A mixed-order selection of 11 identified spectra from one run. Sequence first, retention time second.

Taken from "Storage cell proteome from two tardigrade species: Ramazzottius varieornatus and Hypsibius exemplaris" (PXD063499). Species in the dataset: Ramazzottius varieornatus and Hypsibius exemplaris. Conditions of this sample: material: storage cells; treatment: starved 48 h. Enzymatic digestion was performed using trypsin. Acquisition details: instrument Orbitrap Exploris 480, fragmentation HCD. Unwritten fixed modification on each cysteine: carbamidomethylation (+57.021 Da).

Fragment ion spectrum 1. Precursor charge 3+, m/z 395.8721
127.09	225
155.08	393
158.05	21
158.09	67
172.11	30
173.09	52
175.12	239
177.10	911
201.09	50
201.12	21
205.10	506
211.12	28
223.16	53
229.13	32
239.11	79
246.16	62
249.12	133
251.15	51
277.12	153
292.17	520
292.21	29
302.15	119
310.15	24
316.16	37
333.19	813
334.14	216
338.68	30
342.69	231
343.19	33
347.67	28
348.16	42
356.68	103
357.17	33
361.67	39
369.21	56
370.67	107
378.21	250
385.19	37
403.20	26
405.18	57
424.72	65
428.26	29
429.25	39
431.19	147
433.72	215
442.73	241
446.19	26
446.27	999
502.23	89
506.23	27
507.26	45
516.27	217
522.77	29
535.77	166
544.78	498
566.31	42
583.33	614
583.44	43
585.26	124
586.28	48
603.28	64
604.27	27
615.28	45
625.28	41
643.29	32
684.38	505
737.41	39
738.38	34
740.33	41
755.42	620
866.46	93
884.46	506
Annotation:
a2	127.09
b2	155.08
y1-NH3	158.09
internal-AT	173.09
y1	175.12
internal-GF-CO	177.10
internal-EA	201.09
internal-LS	201.12
internal-GF	205.10
internal-TH-CO	211.12
internal-HL-CO	223.16
y2-NH3	229.13
internal-TH	239.11
y2	246.16
internal-FE-CO	249.12
internal-HL	251.15
internal-FE	277.12
y5^2+	292.17
b3	302.15
internal-ATH	310.15
y3-NH3	316.16
y3	333.19
internal-GFE	334.14
y6^2+	342.69
internal-FEA	348.16
b7-H2O^2+	361.67
y7-H2O^2+	369.21
b7^2+	370.67
y7^2+	378.21
a4	403.20
internal-GFEA	405.18
y4-H2O	428.26
y4-NH3	429.25
b4	431.19
y8-H2O^2+	433.72
y8^2+	442.73
y4	446.27
b5	502.23
y9-H2O^2+	507.26
y9^2+	516.27
y10-H2O^2+	535.77
y10^2+	544.78
y5-NH3	566.31
y5	583.33
b6-H2O	585.26
b6	603.28
y6	684.38
y7-H2O	737.41
y7-NH3	738.38
b7	740.33
y7	755.42
y8-H2O	866.46
y8	884.46
ID: PGFEATHLSAR
Estimated confidence: 99%
RT (min): 40.9

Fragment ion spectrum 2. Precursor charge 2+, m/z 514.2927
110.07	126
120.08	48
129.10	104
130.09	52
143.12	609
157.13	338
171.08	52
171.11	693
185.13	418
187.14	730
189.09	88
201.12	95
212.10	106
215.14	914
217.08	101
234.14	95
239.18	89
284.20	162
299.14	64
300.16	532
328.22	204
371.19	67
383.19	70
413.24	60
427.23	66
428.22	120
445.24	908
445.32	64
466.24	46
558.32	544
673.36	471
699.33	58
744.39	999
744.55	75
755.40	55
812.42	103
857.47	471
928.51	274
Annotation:
y1-H2O	129.10
y1-NH3	130.09
a2	143.12
internal-AI-CO	157.13
b2	171.11
internal-AI	185.13
internal-PN	212.10
y2	234.14
b3	284.20
internal-PNS	299.14
internal-IAD	300.16
internal-IADL	413.24
y4-H2O	427.23
y4-NH3	428.22
y4	445.24
y5	558.32
y6	673.36
y7	744.39
y8	857.47
y9	928.51
ID: VAIADLPNSK
Estimated confidence: 99%
RT (min): 52.7

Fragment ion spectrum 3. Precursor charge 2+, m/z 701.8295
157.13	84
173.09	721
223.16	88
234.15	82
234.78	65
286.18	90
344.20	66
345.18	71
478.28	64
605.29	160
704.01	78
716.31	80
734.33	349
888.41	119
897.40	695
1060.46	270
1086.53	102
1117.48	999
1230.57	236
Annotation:
b2	173.09
y2	234.15
b3	286.18
y3-NH3	345.18
y5	605.29
y6	734.33
y7	897.40
y8	1060.46
y9	1117.48
y10	1230.57
ID: TALGYYENEQSK
Estimated confidence: 99%
RT (min): 49.6

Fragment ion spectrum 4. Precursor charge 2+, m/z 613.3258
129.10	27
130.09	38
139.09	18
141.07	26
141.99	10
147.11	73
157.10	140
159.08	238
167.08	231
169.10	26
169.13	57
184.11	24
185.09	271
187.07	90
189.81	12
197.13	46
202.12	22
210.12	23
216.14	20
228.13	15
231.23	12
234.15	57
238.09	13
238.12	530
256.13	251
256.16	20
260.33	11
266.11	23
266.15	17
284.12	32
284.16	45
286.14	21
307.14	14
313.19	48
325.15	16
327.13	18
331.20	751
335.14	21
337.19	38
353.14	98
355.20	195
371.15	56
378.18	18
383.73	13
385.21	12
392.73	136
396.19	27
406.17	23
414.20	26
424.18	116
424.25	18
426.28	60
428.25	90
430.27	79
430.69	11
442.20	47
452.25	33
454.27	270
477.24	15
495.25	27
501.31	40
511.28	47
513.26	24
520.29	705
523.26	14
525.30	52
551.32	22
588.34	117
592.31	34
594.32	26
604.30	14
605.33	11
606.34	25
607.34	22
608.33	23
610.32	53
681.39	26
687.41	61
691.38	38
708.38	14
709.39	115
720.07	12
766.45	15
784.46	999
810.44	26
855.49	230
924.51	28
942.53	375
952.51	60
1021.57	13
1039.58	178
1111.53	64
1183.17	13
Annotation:
y1-H2O	129.10
y1-NH3	130.09
y1	147.11
internal-PS-CO	157.10
a2	159.08
internal-PS-H2O	167.08
internal-AP	169.10
internal-PV-CO	169.13
internal-PS	185.09
b2	187.07
internal-PV	197.13
y2-H2O	216.14
y2	234.15
a3	256.13
b3-H2O	266.11
internal-PVS-H2O	266.15
b3	284.12
internal-PVS	284.16
y3-H2O	313.19
y3	331.20
b4-H2O	353.14
internal-SAPV	355.20
b4	371.15
y8-H2O^2+	383.73
y8^2+	392.73
a5	414.20
b5-H2O	424.18
y9^2+	428.25
y4	430.27
b5	442.20
internal-PSAPV	452.25
internal-PVSAV	454.27
y5	501.31
y11-H2O^2+	511.28
y11^2+	520.29
internal-PVSAVP	551.32
y6	588.34
y7	687.41
y8-H2O	766.45
y8	784.46
y9	855.49
y10-H2O	924.51
y10	942.53
y11-H2O	1021.57
y11	1039.58
ID: DAPSAPVSAVPSK
Estimated confidence: 99%
RT (min): 46.3

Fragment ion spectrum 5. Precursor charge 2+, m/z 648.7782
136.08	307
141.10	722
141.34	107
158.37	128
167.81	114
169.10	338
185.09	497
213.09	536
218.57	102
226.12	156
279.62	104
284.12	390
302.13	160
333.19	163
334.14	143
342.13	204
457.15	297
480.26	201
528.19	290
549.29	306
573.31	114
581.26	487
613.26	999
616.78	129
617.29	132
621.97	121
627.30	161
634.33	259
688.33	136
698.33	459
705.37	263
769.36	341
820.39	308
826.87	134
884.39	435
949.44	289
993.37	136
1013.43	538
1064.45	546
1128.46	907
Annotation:
a2	141.10
b2	169.10
internal-PD-CO	185.09
internal-PD	213.09
b3	284.12
y3	333.19
internal-PDE	342.13
internal-PDED	457.15
y4	480.26
b5	528.19
y11-CH4SO^2+	581.26
y11^2+	613.26
p-CH4SO^2+	616.78
y5	627.30
y6-CH4SO	634.33
y6	698.33
y7-CH4SO	705.37
y7	769.36
y8-CH4SO	820.39
y8	884.39
y9	1013.43
y10	1128.46
ID: APDEDAAM(ox)FASR
Estimated confidence: 99%
RT (min): 48.7

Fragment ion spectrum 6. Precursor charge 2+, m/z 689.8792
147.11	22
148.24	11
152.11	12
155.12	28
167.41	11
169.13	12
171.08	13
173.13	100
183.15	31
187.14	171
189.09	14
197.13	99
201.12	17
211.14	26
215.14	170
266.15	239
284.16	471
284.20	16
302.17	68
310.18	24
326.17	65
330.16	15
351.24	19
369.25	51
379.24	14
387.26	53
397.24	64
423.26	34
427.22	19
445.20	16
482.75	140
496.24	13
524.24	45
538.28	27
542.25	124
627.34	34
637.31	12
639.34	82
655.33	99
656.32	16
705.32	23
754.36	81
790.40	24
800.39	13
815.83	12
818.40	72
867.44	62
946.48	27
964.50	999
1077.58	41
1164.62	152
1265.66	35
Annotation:
y1	147.11
internal-TS-H2O	171.08
internal-SI-CO	173.13
internal-IP-CO	183.15
a2	187.14
internal-TS	189.09
b2-H2O	197.13
internal-SI	201.12
internal-IP	211.14
b2	215.14
b3-H2O	284.16
b3	302.17
y2	310.18
internal-PLD	326.17
b4-H2O	397.24
y3	423.26
internal-PLDT	427.22
internal-LDTD	445.20
y8^2+	482.75
y4	538.28
internal-PLDTD	542.25
y5	639.34
internal-PLDTDL	655.33
y6	754.36
y7	867.44
y8	964.50
y9	1077.58
y10	1164.62
y11	1265.66
ID: ITSIPLDTDLYK
Estimated confidence: 99%
RT (min): 86.0

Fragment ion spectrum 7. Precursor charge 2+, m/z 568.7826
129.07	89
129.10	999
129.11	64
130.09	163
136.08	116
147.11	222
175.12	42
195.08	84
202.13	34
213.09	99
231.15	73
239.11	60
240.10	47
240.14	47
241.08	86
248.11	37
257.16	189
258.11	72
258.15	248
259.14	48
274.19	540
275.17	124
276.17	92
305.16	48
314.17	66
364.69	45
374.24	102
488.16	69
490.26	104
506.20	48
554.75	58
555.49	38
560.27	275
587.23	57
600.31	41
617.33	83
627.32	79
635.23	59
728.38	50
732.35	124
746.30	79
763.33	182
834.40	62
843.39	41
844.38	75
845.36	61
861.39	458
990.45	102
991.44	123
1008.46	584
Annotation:
y1-H2O	129.10
y1-NH3	130.09
y1	147.11
y2-H2O	257.16
y2-NH3	258.15
b2-NH3	259.14
y2	275.17
b2	276.17
y3	374.24
internal-EDNE	488.16
p-NH3^2+	560.27
y5	617.33
y6	732.35
b6-NH3	746.30
b6	763.33
y7-H2O	843.39
b7-H2O	844.38
b7-NH3	845.36
y7	861.39
b8	990.45
y8-NH3	991.44
y8	1008.46
ID: KFEDNEVQK
Estimated confidence: 99%
RT (min): 19.8

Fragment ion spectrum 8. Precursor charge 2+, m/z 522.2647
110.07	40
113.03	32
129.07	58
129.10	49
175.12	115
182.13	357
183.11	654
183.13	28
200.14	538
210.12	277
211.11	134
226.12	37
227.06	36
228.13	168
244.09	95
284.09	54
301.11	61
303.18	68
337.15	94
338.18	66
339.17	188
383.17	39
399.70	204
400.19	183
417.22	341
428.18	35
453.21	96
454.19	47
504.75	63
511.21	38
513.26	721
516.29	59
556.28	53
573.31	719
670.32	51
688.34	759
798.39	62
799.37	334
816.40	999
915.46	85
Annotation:
y1	175.12
a2	200.14
b2-H2O	210.12
b2-NH3	211.11
b2	228.13
internal-QD	244.09
internal-QDG	301.11
y2	303.18
b3-H2O	338.18
b3-NH3	339.17
y7-H2O^2+	399.70
y3-NH3	400.19
y3	417.22
b4-H2O	453.21
b4-NH3	454.19
b5-NH3	511.21
p-H2O^2+	513.26
y4	516.29
y5	573.31
y6-H2O	670.32
y6	688.34
y7-H2O	798.39
y7-NH3	799.37
y7	816.40
y8	915.46
ID: QVQDGVNQR
Estimated confidence: 99%
RT (min): 18.6

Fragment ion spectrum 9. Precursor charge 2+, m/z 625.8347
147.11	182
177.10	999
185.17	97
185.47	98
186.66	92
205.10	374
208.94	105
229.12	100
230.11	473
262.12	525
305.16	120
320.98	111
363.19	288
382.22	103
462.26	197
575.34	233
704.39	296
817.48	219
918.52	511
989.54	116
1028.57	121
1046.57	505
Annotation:
y1	147.11
a2	177.10
b2	205.10
internal-GAT	230.11
b3	262.12
y3	363.19
y4	462.26
y5	575.34
y6	704.39
y7	817.48
y8	918.52
b10	989.54
y10-H2O	1028.57
y10	1046.57
ID: GFGATLEIVTDK
Estimated confidence: 99%
RT (min): 83.5

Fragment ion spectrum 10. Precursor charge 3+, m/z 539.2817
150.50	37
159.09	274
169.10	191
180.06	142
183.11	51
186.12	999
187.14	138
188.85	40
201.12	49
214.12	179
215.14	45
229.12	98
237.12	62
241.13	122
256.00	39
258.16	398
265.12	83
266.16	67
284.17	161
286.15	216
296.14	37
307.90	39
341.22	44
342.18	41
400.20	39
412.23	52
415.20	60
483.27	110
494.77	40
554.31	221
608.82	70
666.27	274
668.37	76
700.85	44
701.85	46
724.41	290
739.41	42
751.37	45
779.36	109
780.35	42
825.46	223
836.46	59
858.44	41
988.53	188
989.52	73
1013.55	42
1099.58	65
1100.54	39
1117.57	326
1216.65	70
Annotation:
immonium W	159.09
a2	186.12
internal-VE-CO	201.12
b2	214.12
internal-VE	229.12
internal-YT-CO	237.12
internal-VW-CO	258.16
internal-YT	265.12
y2-H2O	266.16
y2	284.17
internal-VW	286.15
b3	400.20
y3	412.23
internal-WVE	415.20
y4	483.27
y9^2+	494.77
y5	554.31
y11^2+	608.82
y12^2+	701.85
y7	724.41
y8	825.46
y9	988.53
y10-NH3	1100.54
y10	1117.57
y11	1216.65
ID: NVWVEYTGLAAQHK
Estimated confidence: 99%
RT (min): 73.8

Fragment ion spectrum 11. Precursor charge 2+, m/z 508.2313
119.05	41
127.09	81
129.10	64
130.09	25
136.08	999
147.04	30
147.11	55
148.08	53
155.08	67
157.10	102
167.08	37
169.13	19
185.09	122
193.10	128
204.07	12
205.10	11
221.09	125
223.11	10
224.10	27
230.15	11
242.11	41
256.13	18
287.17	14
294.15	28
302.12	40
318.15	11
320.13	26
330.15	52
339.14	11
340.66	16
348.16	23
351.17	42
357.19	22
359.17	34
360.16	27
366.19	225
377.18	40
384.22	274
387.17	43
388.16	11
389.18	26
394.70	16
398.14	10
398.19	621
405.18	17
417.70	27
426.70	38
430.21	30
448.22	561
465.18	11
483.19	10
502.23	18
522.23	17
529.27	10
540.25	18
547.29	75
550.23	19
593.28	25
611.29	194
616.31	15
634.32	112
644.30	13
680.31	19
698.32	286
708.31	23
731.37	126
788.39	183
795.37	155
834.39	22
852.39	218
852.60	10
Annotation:
internal-GP-CO	127.09
y1-H2O	129.10
y1-NH3	130.09
immonium Y	136.08
y1	147.11
internal-GP	155.08
internal-PS-CO	157.10
internal-PS-H2O	167.08
internal-PS	185.09
a2	193.10
b2	221.09
internal-GPS-H2O	224.10
y2-CH4SO	230.15
internal-GPS	242.11
y3-CH4SO	287.17
y2	294.15
internal-PGM(ox)	302.12
b3	318.15
internal-PSY-H2O	330.15
y6-H2O^2+	340.66
internal-PSY	348.16
y3	351.17
y7-CH4SO^2+	366.19
a4	377.18
y4-CH4SO	384.22
b4-H2O	387.17
y7-H2O^2+	389.18
y8-CH4SO^2+	394.70
y7^2+	398.19
b4	405.18
y8-H2O^2+	417.70
y8^2+	426.70
y4-H2O	430.21
y4	448.22
internal-YPGM(ox)	465.18
internal-PSYPG	502.23
y5-CH4SO	547.29
b5-H2O	550.23
y5	611.29
y6-CH4SO	634.32
y6-H2O	680.31
y6	698.32
y7-CH4SO	731.37
y8-CH4SO	788.39
y7	795.37
y8-H2O	834.39
y8	852.39
ID: YGPSYPGM(ox)K
Estimated confidence: 99%
RT (min): 39.5